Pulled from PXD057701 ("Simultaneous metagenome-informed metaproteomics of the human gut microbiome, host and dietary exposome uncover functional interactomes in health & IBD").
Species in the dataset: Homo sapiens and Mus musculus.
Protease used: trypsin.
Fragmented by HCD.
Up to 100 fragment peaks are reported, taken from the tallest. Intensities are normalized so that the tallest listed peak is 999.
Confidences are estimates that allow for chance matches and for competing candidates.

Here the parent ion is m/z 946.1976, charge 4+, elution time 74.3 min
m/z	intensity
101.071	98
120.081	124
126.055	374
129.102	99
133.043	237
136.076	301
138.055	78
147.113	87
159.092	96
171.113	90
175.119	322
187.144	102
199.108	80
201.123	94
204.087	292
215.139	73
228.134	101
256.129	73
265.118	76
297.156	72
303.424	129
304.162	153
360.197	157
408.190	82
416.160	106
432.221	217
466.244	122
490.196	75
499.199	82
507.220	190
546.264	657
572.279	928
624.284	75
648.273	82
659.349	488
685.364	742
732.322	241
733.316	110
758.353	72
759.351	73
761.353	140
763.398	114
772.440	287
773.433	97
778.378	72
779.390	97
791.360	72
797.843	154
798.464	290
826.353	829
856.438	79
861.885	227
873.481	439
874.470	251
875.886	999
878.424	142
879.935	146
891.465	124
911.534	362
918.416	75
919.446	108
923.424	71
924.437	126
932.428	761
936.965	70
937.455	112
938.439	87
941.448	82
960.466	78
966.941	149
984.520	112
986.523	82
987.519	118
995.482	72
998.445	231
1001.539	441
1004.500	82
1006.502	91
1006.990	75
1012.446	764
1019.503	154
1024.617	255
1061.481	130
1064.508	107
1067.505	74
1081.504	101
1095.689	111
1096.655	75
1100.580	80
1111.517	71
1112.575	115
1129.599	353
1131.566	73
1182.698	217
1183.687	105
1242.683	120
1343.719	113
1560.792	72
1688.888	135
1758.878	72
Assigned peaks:
| m/z | ion |
|---|---|
| 175.119 | y1 |
| 304.162 | y2 |
| 432.221 | y3 |
| 546.264 | y4 |
| 659.349 | y5 |
| 772.440 | y6 |
| 873.481 | y7 |
| 1001.539 | y8 |
| 1129.599 | y9 |
| 1242.683 | y10 |
| 1343.719 | y11 |
| 1560.792 | y13 |
| 1758.878 | y15 |
| 466.244 | b4 |
| 924.437 | b9 |
| 624.284 | b12^2 |
| 732.322 | b14^2 |
| 797.843 | b15^2 |
| 826.353 | b16^2 |
| 875.886 | b17^2 |
| 932.428 | b18^2 |
| 1012.446 | b19^2 |
| 984.520 | y8-NH3 |
| 1112.575 | y9-NH3 |
| 923.424 | b18-H2O^2 |
| 171.113 | internal PT-CO |
| 187.144 | internal TL-CO |
| 199.108 | internal PT |
| 215.139 | internal TL |
| 228.134 | internal LN |
| 256.129 | internal PTG |
| 416.160 | internal C(+57.02)PTG |
| 101.071 | Imm-Q |
| 133.043 | Imm-C(cam) |
Best match: RPPDAGGC(+57.02)LHADTDMGVLC(+57.02)PTGC(+57.02)TLQQTLLNQER
ID confidence: confident, 99%
Molecular formula: C154H253N49O54S4
Calculated mass: 3780.7440 Da
Intensity explained: 48%
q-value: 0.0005
From protein: Fibrinogen beta chain (Fgb, Q8K0E8)
Precursor neutral mass: 3780.761 Da
Order taken from the database: R1-D4, A5-L9, H10-D12, T13-D14, P20-T21, G22-C23